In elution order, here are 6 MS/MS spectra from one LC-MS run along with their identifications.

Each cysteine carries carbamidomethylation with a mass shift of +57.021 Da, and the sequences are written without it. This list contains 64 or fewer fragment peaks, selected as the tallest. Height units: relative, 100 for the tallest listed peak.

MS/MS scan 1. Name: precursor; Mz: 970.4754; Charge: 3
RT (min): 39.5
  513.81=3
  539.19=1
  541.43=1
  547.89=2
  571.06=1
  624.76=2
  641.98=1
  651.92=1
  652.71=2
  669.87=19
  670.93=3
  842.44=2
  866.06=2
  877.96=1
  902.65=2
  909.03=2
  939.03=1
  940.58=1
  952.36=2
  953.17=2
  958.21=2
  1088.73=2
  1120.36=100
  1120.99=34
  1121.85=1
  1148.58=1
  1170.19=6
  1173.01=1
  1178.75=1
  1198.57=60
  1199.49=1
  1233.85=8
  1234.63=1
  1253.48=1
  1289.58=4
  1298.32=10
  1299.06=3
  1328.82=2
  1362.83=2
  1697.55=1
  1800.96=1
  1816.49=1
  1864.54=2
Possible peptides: {"ALEEAGVPTISVEDVTGFPEM(ox)M(ox)DGRVK": "90%"}
Molecular formula: C124H201N31O45S2
Backbone bonds with an ion: 6 of 26
Source protein: Bifunctional purine biosynthesis protein PurH (purH, A0A2T5III6)
Protein positions: 37-63
Species: Trichococcus patagoniensis
Measured neutral mass: 2908.404 Da
Annotation:
  513.81=3 (b5)
  539.19=1 (unknown)
  541.43=1 (unknown)
  547.89=2 (unknown)
  571.06=1 (unknown)
  624.76=2 (unknown)
  641.98=1 (unknown)
  651.92=1 (unknown)
  652.71=2 (unknown)
  669.87=19 (b7)
  670.93=3 (b7 iso1)
  842.44=2 (unknown)
  866.06=2 (unknown)
  877.96=1 (unknown)
  902.65=2 (unknown)
  909.03=2 (unknown)
  939.03=1 (unknown)
  940.58=1 (unknown)
  952.36=2 (unknown)
  953.17=2 (unknown)
  958.21=2 (unknown)
  1088.73=2 (unknown)
  1120.36=100 (y20++)
  1120.99=34 (unknown)
  1121.85=1 (unknown)
  1148.58=1 (unknown)
  1170.19=6 (y21++)
  1173.01=1 (unknown)
  1178.75=1 (unknown)
  1198.57=60 (y22++)
  1199.49=1 (unknown)
  1233.85=8 (y23++)
  1234.63=1 (unknown)
  1253.48=1 (unknown)
  1289.58=4 (y24-H2O++)
  1298.32=10 (y11)
  1299.06=3 (y24++)
  1328.82=2 (unknown)
  1362.83=2 (unknown)
  1697.55=1 (unknown)
  1800.96=1 (unknown)
  1816.49=1 (unknown)
  1864.54=2 (unknown)

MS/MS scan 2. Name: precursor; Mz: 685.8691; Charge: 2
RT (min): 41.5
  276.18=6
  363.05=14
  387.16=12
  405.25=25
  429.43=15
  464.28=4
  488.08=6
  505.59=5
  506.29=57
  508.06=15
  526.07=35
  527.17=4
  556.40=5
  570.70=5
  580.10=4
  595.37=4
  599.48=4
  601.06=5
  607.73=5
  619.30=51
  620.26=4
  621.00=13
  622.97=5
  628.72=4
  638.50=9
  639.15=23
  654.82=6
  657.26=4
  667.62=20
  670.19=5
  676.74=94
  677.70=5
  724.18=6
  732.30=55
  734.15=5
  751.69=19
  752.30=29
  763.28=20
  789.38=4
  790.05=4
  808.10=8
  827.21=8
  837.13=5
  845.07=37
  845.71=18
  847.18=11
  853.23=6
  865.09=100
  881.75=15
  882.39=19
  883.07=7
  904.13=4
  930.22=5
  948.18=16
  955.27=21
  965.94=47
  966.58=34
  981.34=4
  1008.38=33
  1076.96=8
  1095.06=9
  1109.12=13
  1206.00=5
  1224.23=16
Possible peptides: {"GGFTYILLTEEK": "99%"}
Molecular formula: C64H99N13O20
Backbone bonds with an ion: 9 of 11
Source protein: Amidophosphoribosyltransferase (purF, A0A2T5IIH2)
Protein positions: 167-178
Species: Trichococcus patagoniensis
Measured neutral mass: 1369.724 Da
Annotation:
  276.18=6 (y2)
  363.05=14 (b4)
  387.16=12 (y3-H2O)
  405.25=25 (y3)
  429.43=15 (unknown)
  464.28=4 (unknown)
  488.08=6 (y4-H2O)
  505.59=5 (unknown)
  506.29=57 (y4)
  508.06=15 (b5-H2O)
  526.07=35 (b5)
  527.17=4 (b5 iso1)
  556.40=5 (unknown)
  570.70=5 (unknown)
  580.10=4 (unknown)
  595.37=4 (unknown)
  599.48=4 (unknown)
  601.06=5 (y5-H2O)
  607.73=5 (unknown)
  619.30=51 (y5)
  620.26=4 (y5 iso1)
  621.00=13 (unknown)
  622.97=5 (unknown)
  628.72=4 (y10++)
  638.50=9 (unknown)
  639.15=23 (b6)
  654.82=6 (unknown)
  657.26=4 (y11++)
  667.62=20 (unknown)
  670.19=5 (unknown)
  676.74=94 (precursor-H2O++)
  677.70=5 (unknown)
  724.18=6 (unknown)
  732.30=55 (y6)
  734.15=5 (b7-H2O)
  751.69=19 (unknown)
  752.30=29 (b7)
  763.28=20 (unknown)
  789.38=4 (unknown)
  790.05=4 (unknown)
  808.10=8 (unknown)
  827.21=8 (unknown)
  837.13=5 (unknown)
  845.07=37 (y7)
  845.71=18 (unknown)
  847.18=11 (b8-H2O)
  853.23=6 (unknown)
  865.09=100 (unknown)
  881.75=15 (unknown)
  882.39=19 (unknown)
  883.07=7 (unknown)
  904.13=4 (unknown)
  930.22=5 (unknown)
  948.18=16 (unknown)
  955.27=21 (unknown)
  965.94=47 (unknown)
  966.58=34 (b9)
  981.34=4 (unknown)
  1008.38=33 (y8)
  1076.96=8 (unknown)
  1095.06=9 (unknown)
  1109.12=13 (unknown)
  1206.00=5 (unknown)
  1224.23=16 (unknown)

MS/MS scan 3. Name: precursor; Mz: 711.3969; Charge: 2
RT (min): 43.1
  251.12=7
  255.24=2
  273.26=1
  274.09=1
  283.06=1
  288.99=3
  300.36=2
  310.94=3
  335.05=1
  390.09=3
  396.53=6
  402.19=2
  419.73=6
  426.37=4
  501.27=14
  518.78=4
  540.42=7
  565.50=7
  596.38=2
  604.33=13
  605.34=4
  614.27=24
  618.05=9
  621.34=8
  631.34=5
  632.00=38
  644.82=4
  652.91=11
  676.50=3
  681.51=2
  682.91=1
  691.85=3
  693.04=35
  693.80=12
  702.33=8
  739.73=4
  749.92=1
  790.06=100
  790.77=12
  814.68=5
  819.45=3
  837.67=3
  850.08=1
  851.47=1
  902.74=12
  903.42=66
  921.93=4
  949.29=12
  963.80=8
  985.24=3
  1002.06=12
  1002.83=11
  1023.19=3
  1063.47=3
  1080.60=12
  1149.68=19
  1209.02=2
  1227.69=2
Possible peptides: {"GGGTFVIPVFQTAK": "90%"}
Molecular formula: C67H104N16O18
Backbone bonds with an ion: 4 of 13
Source protein: Flotillin (C8U37_10422, A0A2T5INH4)
Protein positions: 65-78
Species: Trichococcus patagoniensis
Measured neutral mass: 1420.779 Da
Annotation:
  251.12=7 (unknown)
  255.24=2 (unknown)
  273.26=1 (unknown)
  274.09=1 (unknown)
  283.06=1 (unknown)
  288.99=3 (unknown)
  300.36=2 (unknown)
  310.94=3 (unknown)
  335.05=1 (unknown)
  390.09=3 (unknown)
  396.53=6 (unknown)
  402.19=2 (b5-H2O)
  419.73=6 (unknown)
  426.37=4 (unknown)
  501.27=14 (b6-H2O)
  518.78=4 (unknown)
  540.42=7 (unknown)
  565.50=7 (unknown)
  596.38=2 (unknown)
  604.33=13 (a7)
  605.34=4 (unknown)
  614.27=24 (b7-H2O)
  618.05=9 (unknown)
  621.34=8 (unknown)
  631.34=5 (unknown)
  632.00=38 (b7)
  644.82=4 (unknown)
  652.91=11 (unknown)
  676.50=3 (unknown)
  681.51=2 (unknown)
  682.91=1 (unknown)
  691.85=3 (unknown)
  693.04=35 (y6)
  693.80=12 (unknown)
  702.33=8 (precursor-H2O++)
  739.73=4 (unknown)
  749.92=1 (unknown)
  790.06=100 (y7)
  790.77=12 (unknown)
  814.68=5 (unknown)
  819.45=3 (unknown)
  837.67=3 (unknown)
  850.08=1 (unknown)
  851.47=1 (unknown)
  902.74=12 (unknown)
  903.42=66 (y8)
  921.93=4 (unknown)
  949.29=12 (unknown)
  963.80=8 (unknown)
  985.24=3 (unknown)
  1002.06=12 (unknown)
  1002.83=11 (unknown)
  1023.19=3 (unknown)
  1063.47=3 (unknown)
  1080.60=12 (unknown)
  1149.68=19 (y10)
  1209.02=2 (unknown)
  1227.69=2 (unknown)

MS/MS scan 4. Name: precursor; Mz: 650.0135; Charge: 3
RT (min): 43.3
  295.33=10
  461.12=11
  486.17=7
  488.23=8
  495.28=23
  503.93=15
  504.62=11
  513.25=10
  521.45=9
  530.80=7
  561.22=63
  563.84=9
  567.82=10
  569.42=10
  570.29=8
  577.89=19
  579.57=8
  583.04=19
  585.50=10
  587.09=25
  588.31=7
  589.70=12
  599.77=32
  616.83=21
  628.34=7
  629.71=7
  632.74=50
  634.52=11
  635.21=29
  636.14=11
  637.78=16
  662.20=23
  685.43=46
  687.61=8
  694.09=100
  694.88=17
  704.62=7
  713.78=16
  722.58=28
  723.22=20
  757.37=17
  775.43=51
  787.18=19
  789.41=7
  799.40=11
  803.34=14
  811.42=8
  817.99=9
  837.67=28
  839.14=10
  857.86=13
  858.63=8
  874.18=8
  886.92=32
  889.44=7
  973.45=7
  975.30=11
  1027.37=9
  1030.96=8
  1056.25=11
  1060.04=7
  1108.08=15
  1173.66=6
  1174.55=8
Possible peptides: {"TNNMKDGIVSLITGETVR": "99%"}
Molecular formula: C81H142N24O29S
Backbone bonds with an ion: 10 of 17
Source protein: Pyruvate kinase (C8U37_10753, A0A2T5ILI6)
Protein positions: 74-91
Species: Trichococcus patagoniensis
Measured neutral mass: 1947.019 Da
Annotation:
  295.33=10 (b5++)
  461.12=11 (b4)
  486.17=7 (y4-H2O)
  488.23=8 (y9++)
  495.28=23 (unknown)
  503.93=15 (unknown)
  504.62=11 (unknown)
  513.25=10 (unknown)
  521.45=9 (unknown)
  530.80=7 (b10++)
  561.22=63 (y5)
  563.84=9 (unknown)
  567.82=10 (unknown)
  569.42=10 (unknown)
  570.29=8 (unknown)
  577.89=19 (unknown)
  579.57=8 (unknown)
  583.04=19 (unknown)
  585.50=10 (unknown)
  587.09=25 (b11++)
  588.31=7 (unknown)
  589.70=12 (unknown)
  599.77=32 (unknown)
  616.83=21 (unknown)
  628.34=7 (unknown)
  629.71=7 (unknown)
  632.74=50 (unknown)
  634.52=11 (unknown)
  635.21=29 (unknown)
  636.14=11 (unknown)
  637.78=16 (unknown)
  662.20=23 (y6)
  685.43=46 (b13-H2O++)
  687.61=8 (unknown)
  694.09=100 (b13++)
  694.88=17 (unknown)
  704.62=7 (unknown)
  713.78=16 (b14-H2O++)
  722.58=28 (unknown)
  723.22=20 (b14++)
  757.37=17 (y7-H2O)
  775.43=51 (y7)
  787.18=19 (b15++)
  789.41=7 (unknown)
  799.40=11 (unknown)
  803.34=14 (unknown)
  811.42=8 (unknown)
  817.99=9 (unknown)
  837.67=28 (unknown)
  839.14=10 (unknown)
  857.86=13 (unknown)
  858.63=8 (unknown)
  874.18=8 (b8)
  886.92=32 (unknown)
  889.44=7 (unknown)
  973.45=7 (b9)
  975.30=11 (y9)
  1027.37=9 (unknown)
  1030.96=8 (unknown)
  1056.25=11 (unknown)
  1060.04=7 (unknown)
  1108.08=15 (unknown)
  1173.66=6 (b11)
  1174.55=8 (unknown)

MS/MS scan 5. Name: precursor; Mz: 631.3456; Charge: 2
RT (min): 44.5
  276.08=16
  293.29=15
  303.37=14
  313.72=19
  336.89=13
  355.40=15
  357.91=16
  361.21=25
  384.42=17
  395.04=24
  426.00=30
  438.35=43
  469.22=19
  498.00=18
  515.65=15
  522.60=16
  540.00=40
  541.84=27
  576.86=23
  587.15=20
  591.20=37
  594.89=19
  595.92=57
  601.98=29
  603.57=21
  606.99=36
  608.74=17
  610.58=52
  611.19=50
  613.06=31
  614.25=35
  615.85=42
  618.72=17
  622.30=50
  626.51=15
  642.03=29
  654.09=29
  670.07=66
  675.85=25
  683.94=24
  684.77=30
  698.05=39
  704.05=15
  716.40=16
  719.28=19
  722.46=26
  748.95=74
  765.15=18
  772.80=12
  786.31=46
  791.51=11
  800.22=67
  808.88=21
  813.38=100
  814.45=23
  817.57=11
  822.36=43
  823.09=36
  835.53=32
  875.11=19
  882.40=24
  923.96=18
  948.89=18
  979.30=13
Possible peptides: {"DVVILMDSLTR": "98%"}
Molecular formula: C54H96N14O18S
Backbone bonds with an ion: 5 of 10
Source protein: Transcription termination factor Rho (rho, A0A2T5IF47)
Protein positions: 259-269
Species: Trichococcus patagoniensis
Measured neutral mass: 1260.677 Da
Annotation:
  276.08=16 (y2)
  293.29=15 (unknown)
  303.37=14 (unknown)
  313.72=19 (unknown)
  336.89=13 (unknown)
  355.40=15 (unknown)
  357.91=16 (unknown)
  361.21=25 (unknown)
  384.42=17 (unknown)
  395.04=24 (unknown)
  426.00=30 (unknown)
  438.35=43 (unknown)
  469.22=19 (unknown)
  498.00=18 (unknown)
  515.65=15 (unknown)
  522.60=16 (unknown)
  540.00=40 (unknown)
  541.84=27 (unknown)
  576.86=23 (unknown)
  587.15=20 (unknown)
  591.20=37 (y5)
  594.89=19 (unknown)
  595.92=57 (unknown)
  601.98=29 (unknown)
  603.57=21 (unknown)
  606.99=36 (unknown)
  608.74=17 (unknown)
  610.58=52 (unknown)
  611.19=50 (unknown)
  613.06=31 (unknown)
  614.25=35 (unknown)
  615.85=42 (unknown)
  618.72=17 (unknown)
  622.30=50 (precursor-H2O++)
  626.51=15 (unknown)
  642.03=29 (unknown)
  654.09=29 (unknown)
  670.07=66 (unknown)
  675.85=25 (unknown)
  683.94=24 (unknown)
  684.77=30 (unknown)
  698.05=39 (unknown)
  704.05=15 (unknown)
  716.40=16 (unknown)
  719.28=19 (unknown)
  722.46=26 (y6)
  748.95=74 (unknown)
  765.15=18 (unknown)
  772.80=12 (unknown)
  786.31=46 (b7)
  791.51=11 (unknown)
  800.22=67 (unknown)
  808.88=21 (unknown)
  813.38=100 (unknown)
  814.45=23 (unknown)
  817.57=11 (unknown)
  822.36=43 (unknown)
  823.09=36 (unknown)
  835.53=32 (y7)
  875.11=19 (unknown)
  882.40=24 (unknown)
  923.96=18 (unknown)
  948.89=18 (unknown)
  979.30=13 (unknown)

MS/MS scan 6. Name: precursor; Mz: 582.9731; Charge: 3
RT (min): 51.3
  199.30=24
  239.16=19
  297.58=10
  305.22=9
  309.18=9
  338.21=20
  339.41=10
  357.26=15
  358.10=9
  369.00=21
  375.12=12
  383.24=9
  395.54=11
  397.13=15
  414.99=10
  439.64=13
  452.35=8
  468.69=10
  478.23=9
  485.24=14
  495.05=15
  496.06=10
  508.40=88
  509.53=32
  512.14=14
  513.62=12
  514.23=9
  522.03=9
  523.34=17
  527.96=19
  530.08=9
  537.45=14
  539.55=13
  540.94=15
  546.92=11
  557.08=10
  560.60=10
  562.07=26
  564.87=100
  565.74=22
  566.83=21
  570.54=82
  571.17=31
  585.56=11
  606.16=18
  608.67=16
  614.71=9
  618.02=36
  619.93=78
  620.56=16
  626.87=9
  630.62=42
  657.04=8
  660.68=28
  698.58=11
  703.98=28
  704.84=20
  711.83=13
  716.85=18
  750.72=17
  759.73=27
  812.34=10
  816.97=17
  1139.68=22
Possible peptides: {"DLEGVIANGAEAVGLYR": "99%"}
Molecular formula: C76H123N21O26
Backbone bonds with an ion: 7 of 16
Source protein: Phosphoenolpyruvate-protein phosphotransferase (C8U37_10192, A0A2T5IR09)
Protein positions: 282-298
Species: Trichococcus patagoniensis
Measured neutral mass: 1745.897 Da
Annotation:
  199.30=24 (unknown)
  239.16=19 (unknown)
  297.58=10 (unknown)
  305.22=9 (unknown)
  309.18=9 (unknown)
  338.21=20 (y2)
  339.41=10 (unknown)
  357.26=15 (unknown)
  358.10=9 (unknown)
  369.00=21 (unknown)
  375.12=12 (unknown)
  383.24=9 (unknown)
  395.54=11 (unknown)
  397.13=15 (b4-H2O)
  414.99=10 (b4)
  439.64=13 (y8++)
  452.35=8 (unknown)
  468.69=10 (unknown)
  478.23=9 (unknown)
  485.24=14 (unknown)
  495.05=15 (unknown)
  496.06=10 (unknown)
  508.40=88 (y4)
  509.53=32 (y4 iso1)
  512.14=14 (unknown)
  513.62=12 (unknown)
  514.23=9 (b5)
  522.03=9 (unknown)
  523.34=17 (unknown)
  527.96=19 (unknown)
  530.08=9 (unknown)
  537.45=14 (unknown)
  539.55=13 (unknown)
  540.94=15 (unknown)
  546.92=11 (unknown)
  557.08=10 (unknown)
  560.60=10 (unknown)
  562.07=26 (unknown)
  564.87=100 (unknown)
  565.74=22 (unknown)
  566.83=21 (unknown)
  570.54=82 (b12++)
  571.17=31 (unknown)
  585.56=11 (unknown)
  606.16=18 (unknown)
  608.67=16 (unknown)
  614.71=9 (unknown)
  618.02=36 (unknown)
  619.93=78 (unknown)
  620.56=16 (b13++)
  626.87=9 (unknown)
  630.62=42 (unknown)
  657.04=8 (unknown)
  660.68=28 (unknown)
  698.58=11 (unknown)
  703.98=28 (unknown)
  704.84=20 (unknown)
  711.83=13 (unknown)
  716.85=18 (unknown)
  750.72=17 (unknown)
  759.73=27 (unknown)
  812.34=10 (b8)
  816.97=17 (unknown)
  1139.68=22 (unknown)

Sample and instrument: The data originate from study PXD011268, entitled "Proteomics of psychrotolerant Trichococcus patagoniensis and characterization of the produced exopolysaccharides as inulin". Sample: Trichococcus patagoniensis. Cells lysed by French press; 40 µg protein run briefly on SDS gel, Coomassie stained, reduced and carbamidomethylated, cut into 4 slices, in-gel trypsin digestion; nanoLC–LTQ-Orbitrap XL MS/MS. Sample conditions: strain: DSM 18806T; material: cells; treatment: growth at 30 °C; extract: French press lysate, in-gel tryptic digest; fraction: gel slice b. The digesting enzyme was trypsin. Method used for fragmentation: CID. Fragment m/z values are accurate only to about 0.5.